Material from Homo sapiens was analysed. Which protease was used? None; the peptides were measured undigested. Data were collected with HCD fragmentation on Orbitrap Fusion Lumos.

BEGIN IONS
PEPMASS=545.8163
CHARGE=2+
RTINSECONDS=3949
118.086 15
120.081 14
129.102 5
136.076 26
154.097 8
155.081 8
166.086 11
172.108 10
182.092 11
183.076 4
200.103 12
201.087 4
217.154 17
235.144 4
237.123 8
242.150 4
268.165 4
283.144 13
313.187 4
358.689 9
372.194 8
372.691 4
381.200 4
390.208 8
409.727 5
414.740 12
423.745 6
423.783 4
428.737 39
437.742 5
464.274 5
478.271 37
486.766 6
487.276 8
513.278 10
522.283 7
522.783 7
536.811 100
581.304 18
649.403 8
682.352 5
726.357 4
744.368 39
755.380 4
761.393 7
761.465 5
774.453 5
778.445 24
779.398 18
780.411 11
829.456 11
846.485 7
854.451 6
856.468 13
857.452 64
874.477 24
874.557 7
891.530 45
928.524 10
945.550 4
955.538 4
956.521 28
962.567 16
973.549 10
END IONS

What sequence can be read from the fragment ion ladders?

The precursor's neutral mass is 1089.618 Da, given m/z 545.8163 and charge 2+.

y series read C-terminus first; origin at water plus a proton (19.018):
y1 118.086: +99.068 = V
y2 217.154: +99.068 = V
y ion 649.403: +432.249 = an unresolved gap
y ion 778.445: +129.042 = E
y ion 891.530: +113.085 = L/I
y ion 962.567: +71.037 = A
Beyond the last y ion, up to the whole peptide (MH+): 128.06 = Q

From the N-terminus, the b series, with one proton (1.007) as its origin:
b2 200.103: +199.096 = a gap (could be A + Q, in either order)
b3 313.187: +113.084 = L/I
b ion 761.393: +448.206 = an unresolved gap
b ion 874.477: +113.084 = L/I
b ion 973.549: +99.072 = V
Spacing between the final b ion and MH+ minus water: 99.07 = V

Joining the ladders at b 761.393 and y 649.403: 319.16 = a gap (could be R + Y, in either order)

The steps fix QALE[319.16]LVV, where a mass stands for residues that they leave open. Any L could be I.

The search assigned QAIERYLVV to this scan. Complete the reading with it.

The gap of 319.16 is RY, calculated 319.164.
Its calculated mass is 1089.618 Da, and the precursor gives 1089.618.

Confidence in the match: very strong, 99%
Marked peaks:
- 118.086: y1
- 136.076: immonium Y
- 172.108: a2
- 182.092: b2-H2O
- 183.076: b2-NH3
- 200.103: b2
- 217.154: y2
- 313.187: b3
- 372.194: b6-H2O(2+)
- 372.691: b6-NH3(2+)
- 381.200: b6(2+)
- 428.737: b7-H2O(2+)
- 437.742: b7(2+)
- 478.271: b8-H2O(2+)
- 487.276: b8(2+)
- 536.811: p-H2O(2+)
- 581.304: b5-NH3
- 649.403: y5
- 744.368: b6-NH3
- 761.393: b6
- 778.445: y6
- 846.485: a7
- 856.468: b7-H2O
- 857.452: b7-NH3
- 874.477: b7
- 891.530: y7
- 945.550: a8
- 955.538: b8-H2O
- 956.521: b8-NH3
- 962.567: y8
- 973.549: b8